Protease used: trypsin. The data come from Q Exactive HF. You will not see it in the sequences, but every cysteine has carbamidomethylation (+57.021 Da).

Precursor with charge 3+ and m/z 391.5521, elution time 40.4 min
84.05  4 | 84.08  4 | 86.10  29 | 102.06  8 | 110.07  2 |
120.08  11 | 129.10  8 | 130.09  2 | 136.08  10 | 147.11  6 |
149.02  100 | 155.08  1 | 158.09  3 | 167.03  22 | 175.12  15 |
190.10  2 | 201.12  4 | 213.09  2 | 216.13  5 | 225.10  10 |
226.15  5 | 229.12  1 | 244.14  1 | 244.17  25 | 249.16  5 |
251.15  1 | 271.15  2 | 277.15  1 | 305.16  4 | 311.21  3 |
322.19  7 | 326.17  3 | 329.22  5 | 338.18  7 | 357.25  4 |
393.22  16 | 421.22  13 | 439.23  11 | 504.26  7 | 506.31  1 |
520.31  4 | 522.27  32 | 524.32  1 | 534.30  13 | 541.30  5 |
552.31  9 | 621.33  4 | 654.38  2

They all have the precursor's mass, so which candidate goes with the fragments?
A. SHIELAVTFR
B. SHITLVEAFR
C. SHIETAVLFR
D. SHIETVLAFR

Option B.

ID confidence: 99%
What each peak is: 84.05 [imm(E-H2O)] | 86.10 [imm(L/I)] | 102.06 [imm(E)] | 110.07 [imm(H)] | 120.08 [imm(F)] | 158.09 [y1-NH3] | 175.12 [y1] | 201.12 [int(VE-CO)] | 225.10 [b2] | 229.12 [int(VE)] | 251.15 [int(HI)] | 305.16 [y2-NH3] | 322.19 [y2] | 338.18 [b3] | 393.22 [y3] | 421.22 [b4-H2O] | 439.23 [b4] | 504.26 [y4-H2O] | 522.27 [y4] | 534.30 [b5-H2O] | 552.31 [b5] | 621.33 [y5]
Further peaks fit a co-eluting peptide: SKLPDIYIPK [z=3] - 147.11 [y1] | 216.13 [b2] | 244.17 [y2] | 329.22 [b3] | 357.25 [y3] | 520.31 [y4] | 541.30 [b5] | 654.38 [b6]